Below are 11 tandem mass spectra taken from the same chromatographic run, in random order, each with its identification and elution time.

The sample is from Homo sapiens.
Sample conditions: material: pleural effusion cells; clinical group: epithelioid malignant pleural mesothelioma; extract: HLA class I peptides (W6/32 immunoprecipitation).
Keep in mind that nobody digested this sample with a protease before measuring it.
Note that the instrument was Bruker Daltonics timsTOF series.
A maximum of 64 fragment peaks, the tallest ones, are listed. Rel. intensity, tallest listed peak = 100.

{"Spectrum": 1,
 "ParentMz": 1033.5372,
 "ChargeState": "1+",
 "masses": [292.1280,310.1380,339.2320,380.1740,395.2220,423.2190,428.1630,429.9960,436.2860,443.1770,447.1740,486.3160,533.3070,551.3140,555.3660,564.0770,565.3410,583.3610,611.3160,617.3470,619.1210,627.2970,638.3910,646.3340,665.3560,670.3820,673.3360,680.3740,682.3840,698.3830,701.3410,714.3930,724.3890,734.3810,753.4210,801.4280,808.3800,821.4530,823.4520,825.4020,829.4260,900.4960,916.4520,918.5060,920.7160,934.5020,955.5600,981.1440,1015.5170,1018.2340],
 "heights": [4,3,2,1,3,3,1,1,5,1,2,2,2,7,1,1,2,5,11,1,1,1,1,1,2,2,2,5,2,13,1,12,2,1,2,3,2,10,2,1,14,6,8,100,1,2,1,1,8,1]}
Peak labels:
611.3160  y5
821.4530  y7
918.5060  y8
310.1380  b3
423.2190  b4
551.3140  b5
698.3830  b6
829.4260  b7
916.4520  b8
900.4960  y8-H2O
533.3070  b5-H2O
680.3740  b6-H2O
395.2220  a4
670.3820  a6
801.4280  a7
1015.5170  precursor-H2O
339.2320  int. PLK
436.2860  int. PPLK
583.3610  int. PPLKF
617.3470  int. PLKFM
714.3930  int. PPLKFM
Match: DPPLKFMSV, confident, 99%
tR = 41.4 min

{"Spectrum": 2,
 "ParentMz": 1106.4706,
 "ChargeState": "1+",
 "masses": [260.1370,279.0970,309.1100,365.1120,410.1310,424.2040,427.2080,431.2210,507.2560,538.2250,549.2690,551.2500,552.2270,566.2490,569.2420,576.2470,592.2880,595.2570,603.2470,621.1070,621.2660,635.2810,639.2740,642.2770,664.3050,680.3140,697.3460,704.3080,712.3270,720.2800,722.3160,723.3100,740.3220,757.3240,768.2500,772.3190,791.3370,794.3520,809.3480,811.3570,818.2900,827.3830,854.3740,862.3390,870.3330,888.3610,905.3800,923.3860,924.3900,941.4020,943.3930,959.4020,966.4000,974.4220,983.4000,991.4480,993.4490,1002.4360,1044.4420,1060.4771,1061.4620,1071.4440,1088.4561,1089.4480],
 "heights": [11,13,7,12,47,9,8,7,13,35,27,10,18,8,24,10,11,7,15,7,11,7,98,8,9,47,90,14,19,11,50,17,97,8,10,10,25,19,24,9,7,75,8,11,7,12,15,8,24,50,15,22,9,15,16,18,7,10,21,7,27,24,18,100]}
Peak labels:
569.2420  y5
697.3460  y6
991.4480  y8
279.0970  b2
410.1310  b3
538.2250  b4
639.2740  b5
740.3220  b6
827.3830  b7
941.4020  b8
551.2500  y5-H2O
552.2270  y5-NH3
680.3140  y6-NH3
811.3570  y7-NH3
974.4220  y8-NH3
621.2660  b5-H2O
722.3160  b6-H2O
723.3100  b6-NH3
809.3480  b7-H2O
923.3860  b8-H2O
924.3900  b8-NH3
712.3270  a6
1088.4561  precursor-H2O
1089.4480  precursor-NH3
260.1370  int. MK
Match: DYMKTTSNF, confident, 99%
tR = 17.9 min

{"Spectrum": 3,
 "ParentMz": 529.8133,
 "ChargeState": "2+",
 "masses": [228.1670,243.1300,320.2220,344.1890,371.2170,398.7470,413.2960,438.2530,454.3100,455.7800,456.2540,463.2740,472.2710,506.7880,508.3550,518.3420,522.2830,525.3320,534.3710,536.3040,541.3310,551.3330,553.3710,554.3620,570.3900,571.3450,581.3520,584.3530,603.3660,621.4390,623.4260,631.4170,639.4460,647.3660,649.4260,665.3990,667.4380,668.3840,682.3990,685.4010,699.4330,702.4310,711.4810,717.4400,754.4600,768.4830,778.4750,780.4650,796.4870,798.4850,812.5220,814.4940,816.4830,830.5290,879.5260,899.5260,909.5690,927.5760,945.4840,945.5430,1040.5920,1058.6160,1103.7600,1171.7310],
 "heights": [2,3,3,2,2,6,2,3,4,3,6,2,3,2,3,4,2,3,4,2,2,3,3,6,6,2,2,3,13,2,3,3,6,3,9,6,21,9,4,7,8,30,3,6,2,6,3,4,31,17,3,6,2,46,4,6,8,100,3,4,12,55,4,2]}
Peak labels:
603.3660  y5
702.4310  y6
830.5290  y7
927.5760  y8
456.2540  b4
584.3530  b5
685.4010  b6
798.4850  b7
243.1300  y2-H2O
812.5220  y7-H2O
909.5690  y8-H2O
455.7800  y8-NH3^2+
438.2530  b4-H2O
668.3840  b6-NH3
780.4650  b7-H2O
1058.6160  precursor
228.1670  int. KV
472.2710  int. KTIE
554.3620  int. PKVKT
667.4380  int. PKVKTI
Match: MPKVKTIEL, confident, 99%
tR = 24.0 min

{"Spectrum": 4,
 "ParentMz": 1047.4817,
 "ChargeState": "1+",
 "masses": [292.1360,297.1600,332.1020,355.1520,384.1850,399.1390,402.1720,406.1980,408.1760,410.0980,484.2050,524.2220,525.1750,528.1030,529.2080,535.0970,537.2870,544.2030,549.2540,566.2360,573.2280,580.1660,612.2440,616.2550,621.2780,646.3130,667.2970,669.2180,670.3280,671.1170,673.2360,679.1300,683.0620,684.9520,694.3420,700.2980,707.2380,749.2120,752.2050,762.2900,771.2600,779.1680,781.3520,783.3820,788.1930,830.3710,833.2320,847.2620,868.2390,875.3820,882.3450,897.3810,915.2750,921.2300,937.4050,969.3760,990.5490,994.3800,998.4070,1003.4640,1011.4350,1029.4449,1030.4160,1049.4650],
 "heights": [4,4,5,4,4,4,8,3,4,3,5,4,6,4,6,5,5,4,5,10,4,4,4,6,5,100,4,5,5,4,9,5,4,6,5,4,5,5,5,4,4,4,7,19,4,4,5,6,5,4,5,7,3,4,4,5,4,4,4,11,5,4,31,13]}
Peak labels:
549.2540  y5
646.3130  y6
783.3820  y7
402.1720  b3
781.3520  b7
384.1850  int. PGQT
Match: TYHPPGQTF, confident, 98%
tR = 14.6 min

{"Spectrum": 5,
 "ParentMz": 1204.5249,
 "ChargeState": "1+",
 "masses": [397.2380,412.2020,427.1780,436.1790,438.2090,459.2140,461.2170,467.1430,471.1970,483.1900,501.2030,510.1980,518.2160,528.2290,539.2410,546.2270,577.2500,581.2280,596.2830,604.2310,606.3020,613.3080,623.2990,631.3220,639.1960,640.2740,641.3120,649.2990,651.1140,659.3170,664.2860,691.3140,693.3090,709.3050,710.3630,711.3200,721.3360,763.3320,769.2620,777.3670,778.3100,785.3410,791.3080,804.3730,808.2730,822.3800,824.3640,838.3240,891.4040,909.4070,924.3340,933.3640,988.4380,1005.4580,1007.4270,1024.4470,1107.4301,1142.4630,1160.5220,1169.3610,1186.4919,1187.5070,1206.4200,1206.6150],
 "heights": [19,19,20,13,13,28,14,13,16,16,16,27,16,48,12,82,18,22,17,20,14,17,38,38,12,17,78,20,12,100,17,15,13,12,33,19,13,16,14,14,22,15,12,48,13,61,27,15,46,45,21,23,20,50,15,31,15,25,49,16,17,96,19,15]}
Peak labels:
546.2270  b5
659.3170  b6
822.3800  b7
909.4070  b8
528.2290  b5-H2O
641.3120  b6-H2O
804.3730  b7-H2O
891.4040  b8-H2O
1005.4580  b9-H2O
631.3220  a6
1186.4919  precursor-H2O
1187.5070  precursor-NH3
Match: TLDESIYSNY, confident, 98%
tR = 27.3 min

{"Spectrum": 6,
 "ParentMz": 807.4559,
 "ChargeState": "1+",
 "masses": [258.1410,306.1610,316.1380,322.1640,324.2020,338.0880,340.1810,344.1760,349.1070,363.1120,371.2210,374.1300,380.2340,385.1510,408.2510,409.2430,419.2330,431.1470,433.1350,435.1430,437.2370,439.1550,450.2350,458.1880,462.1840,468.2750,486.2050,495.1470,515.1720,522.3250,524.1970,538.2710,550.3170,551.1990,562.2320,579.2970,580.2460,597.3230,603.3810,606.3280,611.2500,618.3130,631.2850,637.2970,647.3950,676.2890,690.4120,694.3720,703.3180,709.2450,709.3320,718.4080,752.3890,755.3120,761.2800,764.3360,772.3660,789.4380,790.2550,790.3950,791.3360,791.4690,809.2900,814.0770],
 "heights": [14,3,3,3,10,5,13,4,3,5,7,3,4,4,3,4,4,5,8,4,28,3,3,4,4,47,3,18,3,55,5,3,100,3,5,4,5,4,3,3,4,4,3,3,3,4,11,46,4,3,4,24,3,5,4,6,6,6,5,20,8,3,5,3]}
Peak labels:
258.1410  y3
371.2210  y4
468.2750  y5
597.3230  y6
694.3720  y7
340.1810  b3
437.2370  b4
550.3170  b5
718.4080  b7
579.2970  y6-H2O
419.2330  b4-H2O
409.2430  a4
522.3250  a5
690.4120  a7
789.4380  precursor-H2O
Match: IPEPLPAA, confident, 99%
tR = 27.5 min

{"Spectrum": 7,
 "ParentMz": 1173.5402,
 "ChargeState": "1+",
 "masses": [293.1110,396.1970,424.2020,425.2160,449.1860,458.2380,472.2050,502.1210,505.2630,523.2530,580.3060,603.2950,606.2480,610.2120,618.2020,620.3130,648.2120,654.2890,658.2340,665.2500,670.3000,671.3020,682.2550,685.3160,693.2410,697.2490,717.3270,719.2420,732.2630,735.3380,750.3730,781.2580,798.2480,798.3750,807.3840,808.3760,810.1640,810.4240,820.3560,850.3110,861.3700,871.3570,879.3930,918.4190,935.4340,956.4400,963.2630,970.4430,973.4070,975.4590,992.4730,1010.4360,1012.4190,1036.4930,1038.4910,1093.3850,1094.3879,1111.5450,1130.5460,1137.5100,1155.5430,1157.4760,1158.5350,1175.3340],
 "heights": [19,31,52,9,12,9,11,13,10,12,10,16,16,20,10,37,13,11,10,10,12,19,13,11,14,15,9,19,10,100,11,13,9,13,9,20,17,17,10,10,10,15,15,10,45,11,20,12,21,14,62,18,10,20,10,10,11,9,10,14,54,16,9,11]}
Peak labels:
750.3730  y7
807.3840  y8
935.4340  y9
1036.4930  y10
620.3130  b6
735.3380  b7
879.3930  b9
992.4730  b10
918.4190  y9-NH3
603.2950  b6-NH3
717.3270  b7-H2O
861.3700  b9-H2O
975.4590  b10-NH3
1155.5430  precursor-H2O
Match: HTQGPVDGSLY, confident, 99%
tR = 17.3 min

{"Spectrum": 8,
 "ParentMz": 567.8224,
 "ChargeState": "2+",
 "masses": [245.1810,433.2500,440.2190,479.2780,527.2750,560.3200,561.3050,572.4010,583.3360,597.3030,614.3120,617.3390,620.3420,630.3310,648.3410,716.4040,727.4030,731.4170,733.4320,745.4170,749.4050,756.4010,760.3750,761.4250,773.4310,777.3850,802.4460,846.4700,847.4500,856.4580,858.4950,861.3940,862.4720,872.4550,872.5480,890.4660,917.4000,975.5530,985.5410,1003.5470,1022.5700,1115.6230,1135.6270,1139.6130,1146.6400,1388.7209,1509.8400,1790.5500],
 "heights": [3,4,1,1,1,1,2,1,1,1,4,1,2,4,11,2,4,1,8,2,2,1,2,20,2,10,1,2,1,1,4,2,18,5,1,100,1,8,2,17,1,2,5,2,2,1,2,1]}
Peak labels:
245.1810  y2
858.4950  y7
433.2500  b3
561.3050  b4
648.3410  b5
761.4250  b6
890.4660  b7
1003.5470  b8
630.3310  b5-H2O
872.4550  b7-H2O
985.5410  b8-H2O
620.3420  a5
733.4320  a6
862.4720  a7
975.5530  a8
Match: LYRQSLEII, confident, 99%
tR = 34.3 min

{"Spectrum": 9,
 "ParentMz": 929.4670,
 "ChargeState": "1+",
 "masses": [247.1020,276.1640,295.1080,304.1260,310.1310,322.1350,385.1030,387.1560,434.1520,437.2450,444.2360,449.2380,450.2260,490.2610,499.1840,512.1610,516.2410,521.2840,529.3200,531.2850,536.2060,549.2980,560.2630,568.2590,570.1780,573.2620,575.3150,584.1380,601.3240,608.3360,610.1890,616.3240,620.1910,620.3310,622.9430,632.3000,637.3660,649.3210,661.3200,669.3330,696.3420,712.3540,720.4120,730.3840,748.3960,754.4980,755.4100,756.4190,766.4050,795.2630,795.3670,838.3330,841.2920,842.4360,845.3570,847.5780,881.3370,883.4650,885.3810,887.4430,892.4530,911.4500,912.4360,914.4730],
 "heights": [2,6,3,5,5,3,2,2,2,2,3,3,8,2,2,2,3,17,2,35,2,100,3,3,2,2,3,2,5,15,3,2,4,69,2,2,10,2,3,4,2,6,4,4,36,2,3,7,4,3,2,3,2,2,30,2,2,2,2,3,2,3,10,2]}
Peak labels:
310.1310  y2
608.3360  y5
755.4100  y6
842.4360  y7
322.1350  b3
450.2260  b4
549.2980  b5
620.3310  b6
748.3960  b7
531.2850  b5-H2O
730.3840  b7-H2O
911.4500  precursor-H2O
912.4360  precursor-NH3
276.1640  int. FK
Match: SSFKVAQY, confident, 99%
tR = 16.4 min

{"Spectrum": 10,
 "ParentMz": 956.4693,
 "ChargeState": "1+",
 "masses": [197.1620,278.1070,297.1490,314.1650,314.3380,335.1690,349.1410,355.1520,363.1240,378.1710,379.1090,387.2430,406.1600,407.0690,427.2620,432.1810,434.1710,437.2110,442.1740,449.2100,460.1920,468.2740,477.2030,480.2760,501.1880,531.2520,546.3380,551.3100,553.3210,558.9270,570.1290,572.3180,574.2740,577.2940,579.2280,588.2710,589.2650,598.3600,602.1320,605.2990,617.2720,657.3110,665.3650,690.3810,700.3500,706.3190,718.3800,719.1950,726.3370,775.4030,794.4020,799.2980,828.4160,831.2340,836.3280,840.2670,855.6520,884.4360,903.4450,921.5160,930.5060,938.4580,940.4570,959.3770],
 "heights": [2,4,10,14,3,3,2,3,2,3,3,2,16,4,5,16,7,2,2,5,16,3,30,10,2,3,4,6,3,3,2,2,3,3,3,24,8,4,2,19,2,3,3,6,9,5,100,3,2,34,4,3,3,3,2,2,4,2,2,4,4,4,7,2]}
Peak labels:
480.2760  y4
551.3100  y5
665.3650  y6
828.4160  y7
406.1600  b4
477.2030  b5
605.2990  b6
718.3800  b7
775.4030  b8
588.2710  b6-NH3
378.1710  a4
449.2100  a5
577.2940  a6
690.3810  a7
938.4580  precursor-H2O
278.1070  int. YN
349.1410  int. AYN
427.2620  int. NAKI
589.2650  b6-NH3 M+1
Match: GAYNAKIGY, confident, 99%
tR = 14.6 min

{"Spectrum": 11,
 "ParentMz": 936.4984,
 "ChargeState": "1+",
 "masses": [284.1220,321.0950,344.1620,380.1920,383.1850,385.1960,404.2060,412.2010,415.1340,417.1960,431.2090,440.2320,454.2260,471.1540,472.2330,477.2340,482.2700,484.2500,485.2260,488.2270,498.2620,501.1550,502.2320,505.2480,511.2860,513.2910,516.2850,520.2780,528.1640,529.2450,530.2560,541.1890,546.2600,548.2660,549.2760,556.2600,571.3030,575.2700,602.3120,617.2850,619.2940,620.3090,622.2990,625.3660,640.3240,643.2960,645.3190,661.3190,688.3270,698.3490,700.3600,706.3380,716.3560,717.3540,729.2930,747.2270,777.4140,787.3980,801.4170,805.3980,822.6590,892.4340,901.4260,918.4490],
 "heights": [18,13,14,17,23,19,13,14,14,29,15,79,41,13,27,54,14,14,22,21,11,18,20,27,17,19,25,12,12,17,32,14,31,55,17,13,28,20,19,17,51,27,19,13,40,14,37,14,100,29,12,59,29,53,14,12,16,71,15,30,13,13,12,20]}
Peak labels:
477.2340  b4
548.2660  b5
619.2940  b6
706.3380  b7
805.3980  b8
571.3030  y6-H2O
530.2560  b5-H2O
688.3270  b7-H2O
787.3980  b8-H2O
520.2780  a5
777.4140  a8
918.4490  precursor-H2O
549.2760  b5 M+1
Match: FSLEAASVL, confident, 99%
tR = 49.4 min